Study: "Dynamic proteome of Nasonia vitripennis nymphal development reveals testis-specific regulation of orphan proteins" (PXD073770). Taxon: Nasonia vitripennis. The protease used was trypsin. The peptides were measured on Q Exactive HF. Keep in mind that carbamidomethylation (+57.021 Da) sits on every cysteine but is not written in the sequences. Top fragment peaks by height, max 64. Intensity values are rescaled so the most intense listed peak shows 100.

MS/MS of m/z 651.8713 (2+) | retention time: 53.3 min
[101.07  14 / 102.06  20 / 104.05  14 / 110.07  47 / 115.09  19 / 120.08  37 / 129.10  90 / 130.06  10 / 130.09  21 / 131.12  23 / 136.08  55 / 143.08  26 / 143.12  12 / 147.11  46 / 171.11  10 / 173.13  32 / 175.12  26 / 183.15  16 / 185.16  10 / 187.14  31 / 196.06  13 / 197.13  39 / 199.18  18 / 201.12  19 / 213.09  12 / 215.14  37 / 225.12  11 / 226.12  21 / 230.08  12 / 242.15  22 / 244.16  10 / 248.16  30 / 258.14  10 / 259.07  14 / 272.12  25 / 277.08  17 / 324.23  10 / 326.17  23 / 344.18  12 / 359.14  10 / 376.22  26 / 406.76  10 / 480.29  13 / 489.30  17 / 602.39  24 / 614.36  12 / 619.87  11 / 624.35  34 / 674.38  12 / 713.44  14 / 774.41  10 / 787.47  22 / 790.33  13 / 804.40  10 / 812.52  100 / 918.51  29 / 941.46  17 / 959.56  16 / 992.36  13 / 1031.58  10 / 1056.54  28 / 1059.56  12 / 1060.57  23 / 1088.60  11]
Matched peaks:
812.52 → y7
129.10 → y1-H2O
147.11 → y1
197.13 → b2-H2O
215.14 → b2
187.14 → a2
376.22 → y3
602.39 → y5
326.17 → b3-H2O
130.09 → y1-NH3
102.06 → imm E
489.30 → y4
959.56 → y8
101.07 → imm Q
104.05 → imm M
480.29 → y8(2+)
344.18 → b3
619.87 → p-CH4SO(2+)
1088.60 → y9
258.14 → y2-NH3
324.23 → internal PIL
406.76 → y7(2+)
Best hit: LTEM(+15.99)PILLTQK (prob. 99%)
Modifications: oxidation on M4
Matched intensity: 42%
Backbone bonds with an ion: 7 of 10
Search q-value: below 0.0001
From protein: Tripeptidyl-peptidase 2 (100122357, A0A7M7IQV3)
Residues: 913-923
Species: Nasonia vitripennis
Precursor neutral mass: 1301.728 Da